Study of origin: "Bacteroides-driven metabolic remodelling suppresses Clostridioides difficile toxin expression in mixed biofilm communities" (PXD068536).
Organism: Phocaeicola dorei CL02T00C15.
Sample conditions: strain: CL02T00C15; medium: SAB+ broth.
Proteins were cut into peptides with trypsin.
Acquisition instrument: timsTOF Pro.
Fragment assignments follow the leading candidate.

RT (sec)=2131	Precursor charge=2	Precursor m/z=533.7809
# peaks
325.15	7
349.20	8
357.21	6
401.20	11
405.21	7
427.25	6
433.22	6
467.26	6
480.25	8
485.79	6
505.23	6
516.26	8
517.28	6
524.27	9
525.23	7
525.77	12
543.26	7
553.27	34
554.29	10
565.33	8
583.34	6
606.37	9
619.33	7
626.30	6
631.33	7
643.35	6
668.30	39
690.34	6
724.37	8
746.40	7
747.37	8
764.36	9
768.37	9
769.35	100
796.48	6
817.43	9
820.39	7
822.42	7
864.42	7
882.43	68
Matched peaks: 553.27 = y5 | 668.30 = y6 | 769.35 = y7 | 882.43 = y8 | 864.42 = y8-H2O
Candidates, best first:
1) AIITDSFSGR (confidence 90%)
Elemental formula: C46H75N13O16; Theoretical neutral mass: 1065.5455 Da; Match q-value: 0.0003; Protein match: Pyruvate kinase (pyk, A0A076J0M3)